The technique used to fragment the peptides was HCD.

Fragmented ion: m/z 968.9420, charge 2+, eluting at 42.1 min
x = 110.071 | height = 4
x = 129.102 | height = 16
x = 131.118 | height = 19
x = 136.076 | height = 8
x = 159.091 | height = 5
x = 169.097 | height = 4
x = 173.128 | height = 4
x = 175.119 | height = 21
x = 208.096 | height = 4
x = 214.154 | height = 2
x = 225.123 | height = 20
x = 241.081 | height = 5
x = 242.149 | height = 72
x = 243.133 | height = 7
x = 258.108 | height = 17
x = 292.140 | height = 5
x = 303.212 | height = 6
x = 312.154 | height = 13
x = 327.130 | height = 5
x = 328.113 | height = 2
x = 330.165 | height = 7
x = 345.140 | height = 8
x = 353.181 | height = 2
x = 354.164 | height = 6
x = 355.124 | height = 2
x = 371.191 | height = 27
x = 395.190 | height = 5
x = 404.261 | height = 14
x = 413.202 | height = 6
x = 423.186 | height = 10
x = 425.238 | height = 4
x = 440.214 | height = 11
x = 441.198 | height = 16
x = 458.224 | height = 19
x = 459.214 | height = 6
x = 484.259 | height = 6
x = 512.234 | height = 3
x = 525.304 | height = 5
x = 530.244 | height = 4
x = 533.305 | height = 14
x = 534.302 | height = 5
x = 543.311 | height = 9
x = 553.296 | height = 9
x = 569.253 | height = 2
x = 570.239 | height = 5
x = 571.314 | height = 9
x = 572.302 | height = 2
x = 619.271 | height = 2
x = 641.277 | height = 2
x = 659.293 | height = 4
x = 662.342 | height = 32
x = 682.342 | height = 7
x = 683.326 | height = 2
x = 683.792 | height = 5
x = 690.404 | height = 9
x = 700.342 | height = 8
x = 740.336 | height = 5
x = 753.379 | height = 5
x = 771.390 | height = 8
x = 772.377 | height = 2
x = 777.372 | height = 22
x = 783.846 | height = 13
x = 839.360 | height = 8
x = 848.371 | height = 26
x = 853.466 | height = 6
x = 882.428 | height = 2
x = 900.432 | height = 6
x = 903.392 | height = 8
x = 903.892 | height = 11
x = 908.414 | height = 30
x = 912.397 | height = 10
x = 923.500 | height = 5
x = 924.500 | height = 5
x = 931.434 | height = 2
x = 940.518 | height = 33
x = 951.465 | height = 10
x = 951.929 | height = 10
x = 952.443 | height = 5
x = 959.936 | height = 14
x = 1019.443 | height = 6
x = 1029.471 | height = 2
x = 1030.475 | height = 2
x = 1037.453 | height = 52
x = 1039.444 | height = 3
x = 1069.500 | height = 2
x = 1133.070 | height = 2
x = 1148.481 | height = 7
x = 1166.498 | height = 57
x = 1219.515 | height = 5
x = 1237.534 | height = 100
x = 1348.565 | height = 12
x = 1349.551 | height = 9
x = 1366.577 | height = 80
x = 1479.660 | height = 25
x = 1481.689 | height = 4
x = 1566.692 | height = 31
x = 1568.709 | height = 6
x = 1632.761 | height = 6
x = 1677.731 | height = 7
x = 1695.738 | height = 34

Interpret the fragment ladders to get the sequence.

Converting the precursor at m/z 968.9420 (2+) to neutral mass gives 1935.869 Da.

y ladder from the C-terminus, baseline water + proton = 19.018:
y1 175.119: +156.101 = R
y2 303.212: +128.093 = K
y3 404.261: +101.049 = T
y4 533.305: +129.044 = E
y5 662.342: +129.037 = E
y6 777.372: +115.030 = D
y7 908.414: +131.042 = M
y8 1037.453: +129.039 = E
y9 1166.498: +129.045 = E
y10 1237.534: +71.036 = A
y11 1366.577: +129.043 = E
y12 1479.660: +113.083 = L/I
y13 1566.692: +87.032 = S
y14 1695.738: +129.046 = E
Interval from the last y ion to the full peptide (MH+): 241.14 = a gap that may be L/I + Q (this step gives no order)

Stepping through the b ions from the N-terminus, beginning from a proton (1.007):
b2 242.149: +241.142 = a gap that may be L/I + Q (this step gives no order)
b3 371.191: +129.042 = E
b4 458.224: +87.033 = S
b ion 771.390: +313.166 = a gap of unknown composition
b ion 900.432: +129.042 = E
b ion 1029.471: +129.039 = E

Combined: <241.142>ESLEAEEMDEETKR. These steps give only the mass of each gap. Read L as L or I.

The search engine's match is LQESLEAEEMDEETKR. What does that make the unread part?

- LQ: calculated 241.143, observed 241.142
Total: 1935.873 Da calculated, 1935.869 Da from the precursor.

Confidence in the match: very strong, 99%
Peak labels: 175.119 is y1+; 214.154 is a2+; 225.123 is b2-NH3+; 242.149 is b2+; 243.133 is int LE; 258.108 is int QE; 303.212 is y2+; 312.154 is int ESL-H2O; 327.130 is int QES-H2O; 330.165 is int ESL; 345.140 is int QES; 353.181 is b3-H2O+; 354.164 is b3-NH3+; 371.191 is b3+; 404.261 is y3+; 440.214 is b4-H2O+; 441.198 is b4-NH3+; 458.224 is b4+; 533.305 is y4+; 553.296 is b5-H2O+; 619.271 is y10++; 662.342 is y5+; 682.342 is b6-H2O+; 683.326 is b6-NH3+; 683.792 is y11++; 740.336 is y12++; 753.379 is b7-H2O+; 771.390 is b7+; 777.372 is y6+; 783.846 is y13++; 839.360 is y14-H2O++; 848.371 is y14++; 900.432 is b8+; 903.392 is y15-H2O++; 903.892 is y15-NH3++; 908.414 is y7+; 912.397 is y15++; 959.936 is prec-H2O++; 1019.443 is y8-H2O+; 1029.471 is b9+; 1030.475 is b9+ 13C; 1037.453 is y8+; 1148.481 is y9-H2O+; 1166.498 is y9+; 1219.515 is y10-H2O+; 1237.534 is y10+; 1348.565 is y11-H2O+; 1349.551 is y11-NH3+; 1366.577 is y11+; 1479.660 is y12+; 1566.692 is y13+; 1677.731 is y14-H2O+; 1695.738 is y14+